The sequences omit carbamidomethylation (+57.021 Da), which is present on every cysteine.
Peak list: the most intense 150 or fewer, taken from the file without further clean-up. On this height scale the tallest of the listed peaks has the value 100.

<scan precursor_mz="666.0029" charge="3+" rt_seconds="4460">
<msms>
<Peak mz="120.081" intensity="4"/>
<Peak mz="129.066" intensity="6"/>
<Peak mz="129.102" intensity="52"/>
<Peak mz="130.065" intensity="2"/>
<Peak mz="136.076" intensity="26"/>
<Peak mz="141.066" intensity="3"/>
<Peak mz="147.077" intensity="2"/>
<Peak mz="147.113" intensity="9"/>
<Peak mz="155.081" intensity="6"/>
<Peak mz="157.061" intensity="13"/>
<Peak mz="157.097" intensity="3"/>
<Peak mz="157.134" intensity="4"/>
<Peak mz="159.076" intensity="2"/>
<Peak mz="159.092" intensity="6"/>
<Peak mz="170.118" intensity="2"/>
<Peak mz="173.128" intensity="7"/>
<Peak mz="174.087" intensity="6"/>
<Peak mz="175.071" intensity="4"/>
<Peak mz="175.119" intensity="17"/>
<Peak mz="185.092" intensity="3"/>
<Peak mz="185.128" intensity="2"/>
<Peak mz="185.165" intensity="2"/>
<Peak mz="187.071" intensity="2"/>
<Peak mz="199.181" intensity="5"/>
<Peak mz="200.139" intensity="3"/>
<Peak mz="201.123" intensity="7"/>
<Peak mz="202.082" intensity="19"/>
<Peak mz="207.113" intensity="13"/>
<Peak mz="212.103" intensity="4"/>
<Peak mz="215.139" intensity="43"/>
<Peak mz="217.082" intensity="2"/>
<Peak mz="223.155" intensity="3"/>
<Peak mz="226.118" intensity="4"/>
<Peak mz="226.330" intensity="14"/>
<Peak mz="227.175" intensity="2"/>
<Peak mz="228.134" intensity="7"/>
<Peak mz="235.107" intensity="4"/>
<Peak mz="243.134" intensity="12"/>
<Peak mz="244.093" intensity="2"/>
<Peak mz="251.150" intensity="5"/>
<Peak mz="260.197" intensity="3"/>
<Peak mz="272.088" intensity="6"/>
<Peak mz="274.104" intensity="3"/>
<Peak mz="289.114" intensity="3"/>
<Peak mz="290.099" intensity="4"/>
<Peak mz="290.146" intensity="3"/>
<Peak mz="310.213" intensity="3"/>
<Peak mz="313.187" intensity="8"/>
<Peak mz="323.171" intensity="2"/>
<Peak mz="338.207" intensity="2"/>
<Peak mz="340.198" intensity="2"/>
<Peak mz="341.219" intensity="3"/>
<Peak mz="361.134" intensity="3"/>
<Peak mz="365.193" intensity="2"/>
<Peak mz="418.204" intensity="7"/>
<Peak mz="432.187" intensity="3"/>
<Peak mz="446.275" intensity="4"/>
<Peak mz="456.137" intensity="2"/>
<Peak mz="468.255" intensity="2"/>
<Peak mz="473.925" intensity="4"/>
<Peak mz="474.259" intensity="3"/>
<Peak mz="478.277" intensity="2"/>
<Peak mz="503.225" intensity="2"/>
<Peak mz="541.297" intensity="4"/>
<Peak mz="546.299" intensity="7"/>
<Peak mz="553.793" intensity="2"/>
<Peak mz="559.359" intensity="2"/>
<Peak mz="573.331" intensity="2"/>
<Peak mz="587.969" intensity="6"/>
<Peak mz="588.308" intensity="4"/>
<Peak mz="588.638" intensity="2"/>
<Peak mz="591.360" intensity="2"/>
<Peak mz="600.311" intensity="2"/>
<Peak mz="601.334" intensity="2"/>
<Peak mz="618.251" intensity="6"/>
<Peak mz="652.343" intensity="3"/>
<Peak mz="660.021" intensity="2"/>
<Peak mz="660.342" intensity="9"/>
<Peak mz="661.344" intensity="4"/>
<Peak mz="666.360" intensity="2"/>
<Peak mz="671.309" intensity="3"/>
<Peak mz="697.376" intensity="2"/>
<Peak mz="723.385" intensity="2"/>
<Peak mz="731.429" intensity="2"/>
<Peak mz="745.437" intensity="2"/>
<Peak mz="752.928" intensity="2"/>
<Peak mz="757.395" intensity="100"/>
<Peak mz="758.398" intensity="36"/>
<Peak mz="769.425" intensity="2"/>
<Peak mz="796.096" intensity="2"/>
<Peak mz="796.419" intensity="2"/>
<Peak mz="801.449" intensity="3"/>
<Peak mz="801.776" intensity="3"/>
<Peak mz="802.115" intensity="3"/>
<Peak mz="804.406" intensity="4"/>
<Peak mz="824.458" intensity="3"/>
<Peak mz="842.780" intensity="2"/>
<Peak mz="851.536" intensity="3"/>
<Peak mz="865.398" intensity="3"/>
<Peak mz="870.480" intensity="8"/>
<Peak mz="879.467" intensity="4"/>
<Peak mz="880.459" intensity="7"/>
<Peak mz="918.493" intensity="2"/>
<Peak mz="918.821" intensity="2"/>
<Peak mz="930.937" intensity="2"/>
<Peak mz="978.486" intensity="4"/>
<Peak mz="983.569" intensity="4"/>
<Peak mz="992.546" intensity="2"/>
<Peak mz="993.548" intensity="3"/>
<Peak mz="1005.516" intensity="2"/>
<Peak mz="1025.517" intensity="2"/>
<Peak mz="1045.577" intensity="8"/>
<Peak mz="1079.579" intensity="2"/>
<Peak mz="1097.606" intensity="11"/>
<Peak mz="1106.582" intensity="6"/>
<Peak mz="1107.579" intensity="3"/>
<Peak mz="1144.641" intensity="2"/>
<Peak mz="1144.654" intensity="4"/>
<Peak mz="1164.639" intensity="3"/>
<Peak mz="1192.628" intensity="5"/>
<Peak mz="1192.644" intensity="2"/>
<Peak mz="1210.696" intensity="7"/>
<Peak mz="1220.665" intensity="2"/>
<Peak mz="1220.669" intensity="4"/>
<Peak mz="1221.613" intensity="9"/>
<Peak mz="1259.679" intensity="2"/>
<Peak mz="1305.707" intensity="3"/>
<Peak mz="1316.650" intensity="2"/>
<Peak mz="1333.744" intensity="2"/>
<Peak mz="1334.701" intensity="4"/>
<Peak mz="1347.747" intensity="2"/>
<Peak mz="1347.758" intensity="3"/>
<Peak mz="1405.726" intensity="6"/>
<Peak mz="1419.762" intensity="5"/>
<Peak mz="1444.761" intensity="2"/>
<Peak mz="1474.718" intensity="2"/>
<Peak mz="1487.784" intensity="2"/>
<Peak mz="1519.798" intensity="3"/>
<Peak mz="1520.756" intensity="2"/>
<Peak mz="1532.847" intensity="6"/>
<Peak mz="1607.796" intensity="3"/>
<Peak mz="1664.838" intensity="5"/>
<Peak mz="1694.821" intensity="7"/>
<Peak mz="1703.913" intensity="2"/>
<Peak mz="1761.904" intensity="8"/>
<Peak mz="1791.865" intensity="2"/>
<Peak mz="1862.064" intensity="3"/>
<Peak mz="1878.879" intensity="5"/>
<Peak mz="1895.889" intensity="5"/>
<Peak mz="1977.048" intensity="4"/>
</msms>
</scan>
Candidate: YAPGYNADVGDKWIWLK
Est. probability: 0.90
Chemical formula: C96H134N22O25
Theoretical neutral mass: 1994.9890 Da
Error: -1.1 ppm
Backbone bonds with an ion: 12 of 16
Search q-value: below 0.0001
Observed mass: 1994.987 Da
Peak labels: y1 (147.113) | y2 (260.197) | y3 (446.275) | y4 (559.359) | y5 (745.437) | y8 (1045.577) | y9 (1144.654) | y10 (1259.679) | y12 (1444.761) | y13²⁺ (804.406) | y14 (1664.838) | y15 (1761.904) | y15³⁺ (587.969) | b2 (235.107) | y1-H2O (129.102) | a2 (207.113) | immonium Y (136.076) | immonium W (159.092) | y15³⁺+i (588.308) | y15³⁺+2i (588.638)

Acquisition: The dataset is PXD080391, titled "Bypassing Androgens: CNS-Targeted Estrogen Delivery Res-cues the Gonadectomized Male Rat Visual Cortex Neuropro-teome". Derived from Rattus norvegicus. Recorded for this sample: strain: Brown Norway; material: visual cortex. The proteins underwent trypsin digestion. Instrument used: Orbitrap Exploris 480.